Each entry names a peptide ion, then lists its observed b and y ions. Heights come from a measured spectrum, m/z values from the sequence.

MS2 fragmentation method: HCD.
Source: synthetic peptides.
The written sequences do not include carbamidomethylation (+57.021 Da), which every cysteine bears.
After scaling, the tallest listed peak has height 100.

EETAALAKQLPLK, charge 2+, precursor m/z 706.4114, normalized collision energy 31
<147.113, 45> y(1),<259.092, 33> b(2),<260.197, 14> y(2),<357.250, 97> y(3),<360.140, 20> b(3),<431.177, 14> b(4),
<455.808, 7> y(8)++,<470.334, 21> y(4),<471.748, 5> b(9)++,<491.326, 18> y(9)++,<502.214, 33> b(5),<526.845, 20> y(10)++,
<577.369, 79> y(11)++,<598.392, 19> y(5),<615.298, 13> b(6),<641.890, 14> y(12)++,<686.336, 13> b(7),<726.487, 43> y(6),
<797.524, 100> y(7),<910.608, 76> y(8),<942.489, 20> b(9),<981.646, 60> y(9),<1052.683, 26> y(10),<1055.573, 26> b(10),
<1153.730, 23> y(11),<1265.710, 8> b(12)

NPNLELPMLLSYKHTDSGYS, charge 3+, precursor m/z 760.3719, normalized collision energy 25
<106.050, 7> y(1),<212.103, 37> b(2),<269.113, 11> y(2),<326.146, 12> b(3),<413.167, 3> y(4),<439.230, 21> b(4),
<568.273, 12> b(5),<572.749, 9> y(10)++,<681.357, 14> b(6),<685.833, 4> y(12)++,<766.300, 8> y(7),<799.880, 100> y(14)++,
<856.422, 48> y(15)++,<894.395, 8> y(8),<909.450, 17> b(8),<920.943, 93> y(16)++,<933.975, 8> b(16)++,<977.485, 61> y(17)++,
<977.491, 61> b(17)++,<1006.001, 14> b(18)++,<1022.534, 18> b(9),<1034.506, 36> y(18)++,<1057.458, 9> y(9),<1144.491, 22> y(10),
<1257.575, 11> y(11)

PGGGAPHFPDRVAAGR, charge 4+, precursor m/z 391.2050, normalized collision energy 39
<155.081, 36> b(2),<175.119, 100> y(1),<212.103, 12> b(3),<232.140, 10> y(2),<269.124, 23> b(4),<287.640, 7> b(7)++,
<303.178, 10> y(3),<315.196, 68> y(6)++,<340.162, 62> b(5),<374.215, 40> y(4),<375.869, 19> y(10)+++,<421.236, 91> y(8)++,
<437.214, 24> b(6),<473.283, 42> y(5),<494.770, 96> y(9)++,<563.299, 31> y(10)++,<611.826, 23> y(11)++

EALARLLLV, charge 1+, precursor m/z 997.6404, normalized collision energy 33
<201.087, 17> b(2),<314.171, 46> b(3),<385.208, 17> b(4),<541.309, 90> b(5),<613.440, 12> y(5),<654.393, 29> b(6),
<684.477, 27> y(6),<767.477, 31> b(7),<797.561, 12> y(7),<868.598, 100> y(8),<880.561, 88> b(8)

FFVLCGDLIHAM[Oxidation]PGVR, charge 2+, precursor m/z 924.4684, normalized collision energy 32
<175.119, 35> y(1),<295.144, 100> b(2),<394.213, 46> b(3),<428.262, 30> y(4),<507.297, 21> b(4),<671.324, 26> y(12)++,
<727.866, 15> y(13)++,<783.393, 27> y(7),<1181.609, 28> y(11),<1341.640, 30> y(12)

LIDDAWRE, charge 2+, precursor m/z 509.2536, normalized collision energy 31
<148.060, 1> y(1),<227.175, 12> b(2),<304.162, 2> y(2),<342.202, 2> b(3),<435.727, 1> b(7)++,<452.712, 1> y(7)++,
<457.229, 1> b(4),<490.241, 6> y(3),<528.266, 1> b(5),<561.278, 20> y(4),<676.305, 19> y(5),<791.332, 100> y(6),
<870.447, 1> b(7),<904.416, 14> y(7)

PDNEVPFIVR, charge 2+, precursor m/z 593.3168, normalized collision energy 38
<175.119, 22> y(1),<213.087, 25> b(2),<274.187, 4> y(2),<316.200, 2> y(5)++,<327.130, 24> b(3),<387.271, 3> y(3),
<456.173, 29> b(4),<534.340, 4> y(4),<555.241, 3> b(5),<631.393, 100> y(5),<730.461, 22> y(6),<859.504, 9> y(7),
<973.547, 22> y(8),<1088.573, 23> y(9)

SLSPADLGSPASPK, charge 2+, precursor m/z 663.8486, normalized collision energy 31
<147.113, 9> y(1),<201.123, 32> b(2),<244.166, 19> y(2),<288.155, 17> b(3),<331.198, 6> y(3),<456.245, 5> b(5),
<499.287, 12> y(5),<520.275, 100> y(11)++,<563.791, 44> y(12)++,<571.272, 2> b(6),<586.320, 7> y(6),<643.341, 38> y(7),
<756.425, 16> y(8),<871.452, 21> y(9),<942.489, 15> y(10),<1039.542, 33> y(11),<1126.574, 14> y(12)

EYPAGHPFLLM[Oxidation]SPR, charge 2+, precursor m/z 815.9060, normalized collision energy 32
<175.119, 3> y(1),<272.172, 5> y(2),<293.113, 11> b(2),<359.204, 5> y(3),<390.166, 1> b(3),<461.203, 1> b(4),
<488.768, 6> y(8)++,<506.239, 4> y(4),<518.225, 4> b(5),<557.297, 9> y(9)++,<585.808, 5> y(10)++,<619.323, 6> y(5),
<621.327, 3> y(11)++,<655.283, 21> b(6),<669.853, 70> y(12)++,<732.407, 5> y(6),<751.385, 8> y(13)++,<752.336, 1> b(7),
<879.476, 6> y(7),<899.405, 1> b(8),<976.528, 100> y(8),<1012.489, 2> b(9),<1113.587, 5> y(9),<1125.573, 2> b(10),
<1170.609, 7> y(10),<1241.646, 6> y(11),<1338.699, 9> y(12)